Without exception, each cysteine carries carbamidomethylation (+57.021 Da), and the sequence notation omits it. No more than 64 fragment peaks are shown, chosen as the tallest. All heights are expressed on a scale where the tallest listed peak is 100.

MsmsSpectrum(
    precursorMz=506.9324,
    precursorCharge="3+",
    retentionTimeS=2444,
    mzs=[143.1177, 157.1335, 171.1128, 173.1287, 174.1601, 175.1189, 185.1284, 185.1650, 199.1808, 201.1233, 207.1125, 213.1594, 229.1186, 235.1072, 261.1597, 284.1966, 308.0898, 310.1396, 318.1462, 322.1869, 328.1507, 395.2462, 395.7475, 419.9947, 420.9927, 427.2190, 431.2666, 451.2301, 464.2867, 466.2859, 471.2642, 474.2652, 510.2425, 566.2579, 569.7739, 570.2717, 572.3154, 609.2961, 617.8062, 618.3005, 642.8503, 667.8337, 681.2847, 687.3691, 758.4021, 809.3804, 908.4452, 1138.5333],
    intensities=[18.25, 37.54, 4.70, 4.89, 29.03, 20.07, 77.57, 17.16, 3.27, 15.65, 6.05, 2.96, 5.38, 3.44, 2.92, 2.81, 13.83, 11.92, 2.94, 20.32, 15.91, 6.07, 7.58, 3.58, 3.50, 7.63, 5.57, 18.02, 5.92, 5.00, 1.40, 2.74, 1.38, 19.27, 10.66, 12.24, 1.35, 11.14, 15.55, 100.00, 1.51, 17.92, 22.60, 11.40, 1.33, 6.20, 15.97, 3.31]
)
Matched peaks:
y1+ +R 175.12
y2+ +F 322.19
y3+ +E 451.23
y4+ +N(+0.98) 566.26
y5+ +N(+0.98) 681.28
y6+ +K 809.38
y7+ +V 908.45
y9+ +TE 1138.53
y9++ 569.77
y10++ +P 618.30
y11++ +V 667.83
b2+ +IA 185.13
b3+ +V 284.20
y8-H2O++ 510.24
y10-H2O++ 609.30
b5-H2O+ 464.29
a2+ 157.13
int AV-CO 143.12
int AV 171.11
int EV-CO 201.12
int EV 229.12
int PTE-H2O 310.14
int PTE 328.15
int VPTE 427.22
y9++ isotope 570.27
Candidate sequences:
1) IAVPTEVKN(+0.98)N(+0.98)EFR 0.99
Chemical formula: C67H107N17O23
Mass error: +1.8 ppm
Intensity explained: 76%
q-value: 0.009
Residues whose order the peaks leave open: I1-A2, T5-E6

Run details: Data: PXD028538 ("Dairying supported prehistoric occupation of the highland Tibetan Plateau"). Paleoproteomic study of ancient dental calculus from 40 individuals at archaeological sites across the interior Tibetan Plateau, spanning the late Neolithic to the Imperial period, to trace the onset of dairy consumption. Individuals were grouped by whether they came from arable or non-arable (high-altitude steppe) regions. Extraction blanks and ancient sheep bone positive controls were processed with each of five extraction batches. Recorded for this sample: extract: SP3 protein extraction, tryptic peptides. Digested with trypsin. Instrument for these spectra: Q Exactive.